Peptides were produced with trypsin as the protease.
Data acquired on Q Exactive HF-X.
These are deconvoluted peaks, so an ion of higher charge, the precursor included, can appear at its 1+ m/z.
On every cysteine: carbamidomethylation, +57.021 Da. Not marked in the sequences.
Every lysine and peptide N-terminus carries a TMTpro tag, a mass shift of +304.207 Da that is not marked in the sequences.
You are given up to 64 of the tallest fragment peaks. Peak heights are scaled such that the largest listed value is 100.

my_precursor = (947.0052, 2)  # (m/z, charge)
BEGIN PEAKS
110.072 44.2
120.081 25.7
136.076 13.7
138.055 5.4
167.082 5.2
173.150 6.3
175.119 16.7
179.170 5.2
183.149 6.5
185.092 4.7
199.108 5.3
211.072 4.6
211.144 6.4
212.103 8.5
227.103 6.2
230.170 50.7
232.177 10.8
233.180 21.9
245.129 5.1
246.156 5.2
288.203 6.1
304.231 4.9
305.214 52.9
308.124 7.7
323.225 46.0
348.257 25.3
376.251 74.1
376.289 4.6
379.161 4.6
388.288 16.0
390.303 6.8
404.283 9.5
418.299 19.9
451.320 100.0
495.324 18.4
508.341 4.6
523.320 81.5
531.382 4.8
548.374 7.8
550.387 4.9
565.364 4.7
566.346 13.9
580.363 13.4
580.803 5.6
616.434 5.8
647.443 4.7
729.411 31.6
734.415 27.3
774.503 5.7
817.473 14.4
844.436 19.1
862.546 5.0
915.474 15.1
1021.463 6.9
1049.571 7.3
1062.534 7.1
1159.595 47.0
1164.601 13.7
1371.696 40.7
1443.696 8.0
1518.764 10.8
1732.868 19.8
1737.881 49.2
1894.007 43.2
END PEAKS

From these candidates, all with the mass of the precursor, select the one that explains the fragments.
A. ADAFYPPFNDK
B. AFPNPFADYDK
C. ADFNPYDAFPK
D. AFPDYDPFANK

AFPNPFADYDK, candidate B.

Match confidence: 0.99
Ion assignments: [(120.081, "immonium F"), (136.076, "immonium Y"), (212.103, "internal-PN"), (245.129, "internal-FP"), (305.214, "intact tag"), (348.257, "a1"), (376.251, "b1"), (451.320, "y1"), (495.324, "a2"), (523.320, "b2"), (566.346, "y2"), (729.411, "y3"), (734.415, "b4"), (844.436, "y4"), (915.474, "y5"), (1049.571, "b7"), (1062.534, "y6"), (1159.595, "y7"), (1164.601, "b8")]